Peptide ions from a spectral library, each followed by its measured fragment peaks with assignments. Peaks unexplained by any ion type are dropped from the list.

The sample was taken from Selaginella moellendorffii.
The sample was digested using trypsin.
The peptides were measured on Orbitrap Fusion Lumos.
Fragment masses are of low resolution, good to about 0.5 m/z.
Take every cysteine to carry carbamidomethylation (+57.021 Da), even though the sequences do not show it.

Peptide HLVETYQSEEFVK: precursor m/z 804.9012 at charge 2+
```
796.35[100%] "prec-H2O^2+"
1360.00[68%] "y11 M+1"
1358.95[66%] "y11"
1259.96[54%] "y10"
1260.86[47%] "y10 M+1"
1130.78[42%] "y9"
743.49[28%] "b6"
634.60[18%] "y5-NH3"
1345.80[18%] "b11-H2O"
738.41[15%] "y6"
958.51[12%] "b8"
866.59[11%] "y7"
1463.01[11%] "b12"
843.80[10%] "a7"
```
Chance of being right: 99%

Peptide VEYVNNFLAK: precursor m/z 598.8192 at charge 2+
```
968.75[100%] "y8"
969.78[64%] "y8 M+1"
590.15[53%] "prec-H2O^2+"
706.61[43%] "y6"
805.75[30%] "y7"
806.69[19%] "y7 M+1"
392.28[15%] "b3"
707.61[14%] "y6 M+1"
229.14[14%] "b2"
491.46[14%] "b4"
478.39[10%] "y4"
1050.86[6%] "b9"
```
Chance of being right: 99%

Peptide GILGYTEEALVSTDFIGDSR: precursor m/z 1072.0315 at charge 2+
```
997.68[100%] "y9"
1146.87[41%] "b11"
1096.71[34%] "y10"
998.70[28%] "y9 M+1"
1128.91[21%] "b11-H2O"
1047.74[20%] "b10"
1209.87[19%] "y11"
910.62[18%] "y8"
1097.66[15%] "y10 M+1"
1280.86[14%] "y12"
809.51[14%] "y7"
934.64[13%] "b9"
1147.84[10%] "b11 M+1"
1710.12[9%] "b16"
916.65[9%] "b9-H2O"
1048.65[7%] "b10 M+1"
1210.97[7%] "y11 M+1"
1281.94[7%] "y12 M+1"
1449.89[6%] "b14"
1538.94[6%] "y14"
1882.21[6%] "b18"
1233.89[6%] "b12"
434.28[6%] "y4"
979.72[5%] "y9-H2O"
694.59[5%] "y6"
935.77[5%] "b9 M+1"
863.60[5%] "b8"
1711.29[5%] "b16 M+1"
1640.11[5%] "y15"
911.54[4%] "y8 M+1"
1641.16[4%] "y15 M+1"
1316.84[4%] "b13-H2O"
1215.81[4%] "b12-H2O"
1596.99[4%] "b15"
845.64[4%] "b8-H2O"
547.42[4%] "y5"
906.63[4%] "a9"
1129.92[3%] "b11-H2O M+1"
1234.80[3%] "b12 M+1"
810.64[2%] "y7 M+1"
1598.10[2%] "b15 M+1"
864.50[2%] "b8 M+1"
435.27[2%] "y4 M+1"
```
Chance of being right: 99%